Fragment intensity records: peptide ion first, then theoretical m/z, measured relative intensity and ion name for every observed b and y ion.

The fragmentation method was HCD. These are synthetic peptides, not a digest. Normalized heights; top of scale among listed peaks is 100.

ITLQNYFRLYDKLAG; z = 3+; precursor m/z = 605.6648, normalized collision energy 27
147.076	2	y2
215.139	35	b2
260.160	2	y3
388.255	5	y4
456.282	1	b4
468.269	3	y8^2
503.282	3	y5
518.782	2	b8^2
541.803	5	y9^2
570.325	1	b5
575.324	1	b9^2
623.335	6	y10^2
666.346	2	y6
680.356	31	y11^2
714.370	2	b11^2
744.386	47	y12^2
778.417	11	b12^2
779.430	3	y7
800.928	100	y13^2
834.959	2	b13^2
851.452	78	y14^2
935.531	2	y8
1036.557	1	b8
1082.599	1	y9
1245.663	1	y10
1359.706	2	y11

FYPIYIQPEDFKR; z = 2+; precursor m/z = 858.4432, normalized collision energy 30
175.119	12	y1
303.214	1	y2
311.139	26	b2
408.192	15	b3
450.282	13	y3
516.777	1	y8^2
521.276	8	b4
565.309	5	y4
598.309	16	y9^2
654.851	3	y10^2
684.339	8	b5
694.352	3	y5
703.377	100	y11^2
784.909	8	y12^2
791.405	96	y6
797.423	5	b6
919.463	49	y7
925.482	1	b7
1032.547	47	y8
1195.611	58	y9
1308.695	9	y10
1405.747	31	y11

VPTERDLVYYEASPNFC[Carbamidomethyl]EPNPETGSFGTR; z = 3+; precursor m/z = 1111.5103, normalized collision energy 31
175.119	4	y1
197.128	1	b2
276.167	1	y2
333.188	8	y3
455.753	1	b8^2
476.230	7	y9^2
480.257	6	y4
537.285	3	b9^2
567.289	5	y5
581.778	6	y11^2
583.320	1	b5
618.817	1	b10^2
624.310	15	y6
646.299	1	y12^2
683.338	7	b11^2
698.347	5	b6
718.856	2	b12^2
725.358	21	y7
811.431	12	b7
854.400	5	y8
905.397	15	y16^2
910.499	27	b8
941.455	1	b16^2
948.913	1	y17^2
951.453	58	y9
1065.496	7	y10
1073.563	20	b9
1162.549	100	y11
1236.626	10	b10
1291.591	18	y12
1365.668	15	b11
1436.706	11	b12
1451.622	17	y13
1523.738	31	b13
1598.690	5	y14
1712.733	1	y15
1734.833	2	b15
1809.786	11	y16
1896.818	2	y17

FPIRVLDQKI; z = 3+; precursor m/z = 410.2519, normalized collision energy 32
132.102	53	y1
245.128	17	b2
260.197	100	y2
388.255	28	y3
436.272	35	y7^2
492.814	63	y8^2
503.282	23	y4
514.314	13	b4
541.340	62	y9^2
616.366	6	y5
715.435	5	y6
841.493	56	b7
871.536	17	y7
984.620	7	y8

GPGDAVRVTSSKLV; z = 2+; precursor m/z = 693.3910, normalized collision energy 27
155.081	1	b2
212.103	1	b3
231.170	8	y2
327.130	5	b4
359.265	3	y3
398.167	1	b5
446.297	1	y4
497.235	1	b6
514.262	1	b11^2
530.330	3	y10^2
533.329	3	y5
578.309	48	b12^2
587.843	1	y11^2
616.354	1	y12^2
634.377	1	y6
634.852	100	b13^2
653.337	2	b7
664.880	1	y13^2
752.405	3	b8
853.453	6	b9
889.547	2	y8
940.485	5	b10
988.615	1	y9
1027.517	10	b11
1059.652	2	y10
1155.612	9	b12
1231.700	1	y12

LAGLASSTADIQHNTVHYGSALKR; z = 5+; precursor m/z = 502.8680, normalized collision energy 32
175.119	58	y1
185.128	68	b2
242.150	100	b3
244.171	11	y4^2
303.214	4	y2
311.175	13	y8^3
344.198	5	y9^3
355.234	15	b4
397.730	8	y7^2
426.271	11	b5
461.581	9	y12^3
466.259	68	y8^2
487.335	7	y4
541.962	23	y14^3
566.317	10	y10^2
574.367	13	y5
580.304	53	y15^3
603.983	75	y16^3
623.339	32	y11^2
627.315	6	b18^3
631.389	58	y6
633.328	7	b13^2
637.666	59	y17^3
666.677	43	y18^3
691.868	61	y12^2
695.687	39	y19^3
719.366	22	y20^3
755.897	20	y13^2
794.452	56	y7
812.439	17	y14^2
869.953	32	y15^2
905.471	14	y16^2
931.511	25	y8
955.995	9	y17^2
999.511	7	y18^2

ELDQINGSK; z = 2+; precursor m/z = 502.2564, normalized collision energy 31
147.113	10	y1
234.145	10	y2
243.134	11	b2
291.166	38	y3
323.680	2	y6^2
381.193	3	y7^2
405.209	85	y4
437.735	1	y8^2
486.219	2	b4
518.293	74	y5
646.352	30	y6
761.379	100	y7
874.463	5	y8

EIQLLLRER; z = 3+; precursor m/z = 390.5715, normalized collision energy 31
175.119	26	y1
230.635	4	y3^2
243.134	2	b2
287.177	21	y4^2
304.162	5	y2
343.719	50	y5^2
400.261	86	y6^2
460.263	1	y3
464.290	100	y7^2
520.832	8	y8^2
573.347	3	y4
686.431	4	y5
799.515	1	y6